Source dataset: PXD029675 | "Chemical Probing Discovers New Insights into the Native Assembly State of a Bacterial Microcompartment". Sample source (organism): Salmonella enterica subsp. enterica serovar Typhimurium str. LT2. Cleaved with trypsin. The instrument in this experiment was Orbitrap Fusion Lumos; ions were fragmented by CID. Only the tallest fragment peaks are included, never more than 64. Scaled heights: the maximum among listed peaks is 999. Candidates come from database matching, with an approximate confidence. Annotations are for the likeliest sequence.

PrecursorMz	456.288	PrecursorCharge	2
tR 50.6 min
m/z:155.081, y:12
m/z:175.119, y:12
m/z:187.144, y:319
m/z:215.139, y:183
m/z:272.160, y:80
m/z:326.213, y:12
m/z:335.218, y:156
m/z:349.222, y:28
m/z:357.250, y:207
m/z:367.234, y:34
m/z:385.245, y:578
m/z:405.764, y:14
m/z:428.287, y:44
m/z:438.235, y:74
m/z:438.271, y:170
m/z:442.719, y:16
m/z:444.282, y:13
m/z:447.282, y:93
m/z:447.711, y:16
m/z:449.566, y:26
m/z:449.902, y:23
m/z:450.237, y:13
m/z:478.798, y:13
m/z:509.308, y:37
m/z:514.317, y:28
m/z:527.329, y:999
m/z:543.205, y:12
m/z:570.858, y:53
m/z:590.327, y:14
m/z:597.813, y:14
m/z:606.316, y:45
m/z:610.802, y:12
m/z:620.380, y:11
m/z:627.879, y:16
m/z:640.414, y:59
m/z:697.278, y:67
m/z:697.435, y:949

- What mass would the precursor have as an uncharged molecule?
  The value is 910.561 Da, the product of (m/z − 1.00728) and 2.

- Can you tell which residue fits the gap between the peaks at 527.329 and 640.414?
  The gap is 113.085, which matches leucine or isoleucine (L/I), residue mass 113.084.

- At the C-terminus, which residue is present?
  That is arginine (R).

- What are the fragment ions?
  175.119: y_1+
527.329: y_5+
640.414: y_6+
697.435: y_7+
349.222: y_7++
405.764: y_8++
215.139: b_2+
272.160: b_3+
385.245: b_4+
367.234: b_4-H2O+
438.271: b_5-H2O+
509.308: b_6-H2O+
187.144: a_2+
357.250: a_4+
447.282: p-H2O++

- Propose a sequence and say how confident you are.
  TLGIAAPLR, confident, 99%